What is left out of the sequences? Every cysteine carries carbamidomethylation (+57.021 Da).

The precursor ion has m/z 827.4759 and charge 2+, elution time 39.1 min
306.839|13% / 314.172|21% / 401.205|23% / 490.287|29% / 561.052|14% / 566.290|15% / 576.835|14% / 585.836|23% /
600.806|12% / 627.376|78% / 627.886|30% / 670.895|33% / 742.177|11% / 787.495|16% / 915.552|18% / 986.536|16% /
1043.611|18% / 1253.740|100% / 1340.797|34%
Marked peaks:
mz,ion
490.287,y4
787.495,y7
915.552,y8
1043.611,y9
1253.740,y11
627.376,y11^2
670.895,y12^2
314.172,b3
401.205,b4
Best hit: AELSPLQQALLTIEK - very likely, 90%
Modifications: none
Calculated mass: 1652.9349 Da
Precursor error: +1.4 ppm
Share of listed intensity explained: 65%
Cleavages seen: 6 of 14
Observed mass: 1652.937 Da
Specificity: one end was not made by the enzyme
Residues the ladder does not order: A1-L3, P5-L6, A9-L11, T12-K15

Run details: The specimen is from Myxococcus xanthus DK 1622. Sample conditions: strain: DK1622 background; material: cells. The proteins were cleaved with trypsin. Mass spectrometer Orbitrap Exploris 480, fragmentation HCD.